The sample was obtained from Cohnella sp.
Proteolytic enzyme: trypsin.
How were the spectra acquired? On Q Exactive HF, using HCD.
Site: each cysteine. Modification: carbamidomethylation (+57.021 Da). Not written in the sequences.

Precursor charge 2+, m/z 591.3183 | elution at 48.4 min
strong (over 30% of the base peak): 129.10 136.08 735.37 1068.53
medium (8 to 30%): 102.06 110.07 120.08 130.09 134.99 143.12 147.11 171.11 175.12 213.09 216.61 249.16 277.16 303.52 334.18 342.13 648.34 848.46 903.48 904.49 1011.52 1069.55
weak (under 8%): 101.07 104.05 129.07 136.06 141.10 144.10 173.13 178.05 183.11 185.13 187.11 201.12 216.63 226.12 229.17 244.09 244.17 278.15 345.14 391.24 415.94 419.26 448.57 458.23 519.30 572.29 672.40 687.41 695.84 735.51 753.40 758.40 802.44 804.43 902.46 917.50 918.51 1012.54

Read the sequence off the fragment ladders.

Precursor at m/z 591.3183 and 2+, hence neutral mass 1180.622 Da.

y ions, from the C-terminus, starting at water plus a proton (19.018):
y1 147.11: +128.09 = K
y2 278.15: +131.04 = M
y3 391.24: +113.09 = L/I
y4 519.30: +128.06 = Q
y5 648.34: +129.04 = E
y6 735.37: +87.03 = S
y7 848.46: +113.09 = L/I
y8 1011.52: +163.06 = Y
y9 1068.53: +57.01 = G
From the final y ion to the whole peptide (MH+): 113.10 = L/I

b ladder (N-terminus first), start = proton (1.007):
b2 171.11: +170.10 = a gap, perhaps A + V, or G + L/I
b3 334.18: +163.07 = Y
b? 904.49: +570.31 = a stretch of undetermined residues
Last b -> MH+ - H2O (whole peptide): 259.13 = a gap, perhaps K + M

This spectrum was matched to IGYISEQLMK, which has a computed mass of 1180.616 Da. Caveat: nothing in these steps tells L from I.

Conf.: firm
Fragment ions:
136.08,Imm-Y
735.37,y6
1068.53,y9
129.10,y1-H2O
848.46,y7
334.18,b3
147.11,y1
171.11,b2
130.09,y1-NH3
249.16,internal-YI-CO
1011.52,y8
143.12,a2
904.49,b8
648.34,y5
277.16,internal-YI
102.06,Imm-E
458.23,internal-ISEQ
345.14,internal-SEQ
101.07,Imm-Q
173.13,internal-IS-CO
278.15,y2
183.11,internal-IS-H2O
104.05,Imm-M
391.24,y3
519.30,y4
201.12,internal-IS